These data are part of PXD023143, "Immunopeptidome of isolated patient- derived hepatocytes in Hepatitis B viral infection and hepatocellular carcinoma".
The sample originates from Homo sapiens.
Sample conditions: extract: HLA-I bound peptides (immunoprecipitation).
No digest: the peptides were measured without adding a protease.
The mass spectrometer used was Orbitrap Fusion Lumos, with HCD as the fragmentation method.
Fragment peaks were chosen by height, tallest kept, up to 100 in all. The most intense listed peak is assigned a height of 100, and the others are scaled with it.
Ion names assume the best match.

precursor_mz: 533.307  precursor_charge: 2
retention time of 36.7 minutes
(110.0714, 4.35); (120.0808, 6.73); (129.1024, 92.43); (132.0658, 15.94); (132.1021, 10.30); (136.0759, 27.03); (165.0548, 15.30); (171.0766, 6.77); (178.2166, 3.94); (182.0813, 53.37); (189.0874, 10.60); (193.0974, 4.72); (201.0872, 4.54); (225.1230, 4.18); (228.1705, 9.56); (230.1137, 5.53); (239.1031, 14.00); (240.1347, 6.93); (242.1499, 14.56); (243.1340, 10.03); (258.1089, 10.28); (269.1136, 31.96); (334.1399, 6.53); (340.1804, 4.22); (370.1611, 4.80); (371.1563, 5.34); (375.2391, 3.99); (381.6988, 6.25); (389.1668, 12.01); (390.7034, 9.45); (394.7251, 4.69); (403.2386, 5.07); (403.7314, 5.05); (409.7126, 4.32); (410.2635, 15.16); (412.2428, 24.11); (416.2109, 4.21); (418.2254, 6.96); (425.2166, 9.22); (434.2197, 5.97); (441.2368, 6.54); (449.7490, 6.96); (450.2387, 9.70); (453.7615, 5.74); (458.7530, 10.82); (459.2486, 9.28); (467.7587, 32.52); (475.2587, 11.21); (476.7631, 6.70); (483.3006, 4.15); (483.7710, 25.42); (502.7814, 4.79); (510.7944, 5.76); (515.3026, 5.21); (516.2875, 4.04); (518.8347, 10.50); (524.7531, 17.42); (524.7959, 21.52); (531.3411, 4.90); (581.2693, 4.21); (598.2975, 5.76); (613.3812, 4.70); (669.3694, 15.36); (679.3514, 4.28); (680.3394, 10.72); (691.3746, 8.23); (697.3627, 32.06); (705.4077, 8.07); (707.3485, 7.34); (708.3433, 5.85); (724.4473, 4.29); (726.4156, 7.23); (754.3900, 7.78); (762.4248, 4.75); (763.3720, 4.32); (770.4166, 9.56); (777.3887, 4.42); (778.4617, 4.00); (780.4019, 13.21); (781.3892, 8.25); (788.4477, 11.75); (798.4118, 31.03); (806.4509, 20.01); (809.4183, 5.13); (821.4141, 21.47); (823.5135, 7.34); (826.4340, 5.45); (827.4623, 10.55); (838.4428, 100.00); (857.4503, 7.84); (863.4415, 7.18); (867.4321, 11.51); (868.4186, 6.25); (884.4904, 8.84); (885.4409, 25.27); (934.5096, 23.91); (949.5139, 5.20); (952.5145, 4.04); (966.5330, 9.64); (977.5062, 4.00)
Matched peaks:
120.0808	imm. F
132.1021	y1
228.1705	b2
242.1499	y2-H2O
243.1340	y2-NH3
375.2391	b3
394.7251	b7-H2O++
403.7314	b7++
458.7530	b8-H2O++
459.2486	b8-NH3++
467.7587	b8++
475.2587	y8-NH3++
483.7710	y8++
524.7959	precursor-NH3++
531.3411	b4
691.3746	y6
705.4077	b6
778.4617	a7
788.4477	b7-H2O
806.4509	b7
821.4141	y7-NH3
838.4428	y7
934.5096	b8
949.5139	y8-NH3
966.5330	y8
First choice: VKFRSSTQL
Match confidence: 0.99
Molecular formula: C47H80N14O14
Share of listed intensity explained: 33%
Protein: Structural maintenance of chromosomes protein 5 (SMC5, Q8IY18)
Observed mass: 1064.599 Da
Order not shown by the fragments: none